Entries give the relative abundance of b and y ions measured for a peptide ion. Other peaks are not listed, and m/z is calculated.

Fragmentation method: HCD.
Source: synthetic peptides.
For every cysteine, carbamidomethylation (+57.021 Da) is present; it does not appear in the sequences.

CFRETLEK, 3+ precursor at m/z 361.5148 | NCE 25
138.581	1	y2++
147.113	41	y1+
195.123	3	y3++
232.607	5	b3++
245.647	2	y4++
276.155	26	y2+
297.129	6	b4++
308.106	1	b2+
347.652	10	b5++
388.219	43	y6++
389.239	31	y3+
404.195	2	b6++
461.753	100	y7++
464.207	4	b3+
468.716	4	b7++
490.287	10	y4+
593.250	4	b4+
619.330	5	y5+
694.298	18	b5+
807.382	9	b6+
936.424	1	b7+

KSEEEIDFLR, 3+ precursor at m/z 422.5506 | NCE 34
175.119	49	y1+
216.134	7	b2+
218.139	1	y3++
288.203	29	y2+
332.195	1	y5++
345.177	7	b3+
435.271	71	y3+
474.219	13	b4+
550.298	100	y4+
603.262	34	b5+
663.382	10	y5+
831.373	2	b7+

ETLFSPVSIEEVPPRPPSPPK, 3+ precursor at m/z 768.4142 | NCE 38
147.113	2	y1+
171.113	1	y3++
231.098	15	b2+
244.166	8	y2+
341.218	15	y3+
344.182	5	b3+
428.250	1	y4+
486.785	10	y9++
491.250	1	b4+
536.319	1	y10++
578.282	1	b5+
622.356	13	y6+
665.362	1	y12++
765.420	1	y14++
774.403	1	b7+
778.457	3	y7+
841.443	1	b15++
861.435	1	b8+
863.480	1	y16++
875.510	11	y8+
938.496	1	b17++
972.562	100	y9+
1071.631	14	y10+
1200.674	8	y11+
1329.716	13	y12+
1442.800	4	y13+
1529.832	7	y14+
1628.901	1	y15+